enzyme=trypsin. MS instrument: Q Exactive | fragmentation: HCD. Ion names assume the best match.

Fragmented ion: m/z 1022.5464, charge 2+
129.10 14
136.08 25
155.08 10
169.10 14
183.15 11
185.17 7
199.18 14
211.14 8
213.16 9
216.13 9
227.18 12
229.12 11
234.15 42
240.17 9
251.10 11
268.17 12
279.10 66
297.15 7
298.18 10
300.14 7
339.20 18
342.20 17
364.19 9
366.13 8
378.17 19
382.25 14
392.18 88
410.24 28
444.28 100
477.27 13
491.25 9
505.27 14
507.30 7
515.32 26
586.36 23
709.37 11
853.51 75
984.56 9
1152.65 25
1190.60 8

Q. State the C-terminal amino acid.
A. Lysine, symbol K.

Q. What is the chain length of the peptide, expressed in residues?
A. It contains 20 residues.

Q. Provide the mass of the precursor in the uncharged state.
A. That works out to 2043.078 Da: (m/z − 1.00728) × 2.

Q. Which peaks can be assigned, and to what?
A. y2+ at 234.15 | y4+ at 444.28 | y5+ at 515.32 | y6+ at 586.36 | y9+ at 853.51 | y10+ at 984.56 | y12+ at 1152.65 | b2+ at 279.10 | b3+ at 392.18 | b4+ at 505.27 | y1-H2O+ at 129.10 | y2-H2O+ at 216.13 | a2+ at 251.10 | a3+ at 364.19 | a4+ at 477.27 | int(PG) at 155.08 | int(PA) at 169.10 | int(PI-CO) at 183.15 | int(IV-CO) at 185.17 | int(LI-CO) at 199.18 | int(PI) at 211.14 | int(IV) at 213.16 | int(LI) at 227.18 | int(DL) at 229.12 | int(PGI) at 268.17 | int(PIS) at 298.18 | int(PAM) at 300.14 | int(PGIA) at 339.20 | int(DLI) at 342.20 | int(PGIAA) at 410.24 | int(PGIAAP) at 507.30 | Y immonium at 136.08

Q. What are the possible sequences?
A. YDLIVSSNPAMPGIAAPISK (99%)

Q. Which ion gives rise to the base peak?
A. m/z 444.28 is y4+: the last 4 residues (PISK), charge 1+.

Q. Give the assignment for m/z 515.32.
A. Ion: y5+. m/z: 515.32. Corresponds to the last 5 residues (APISK), charge 1+.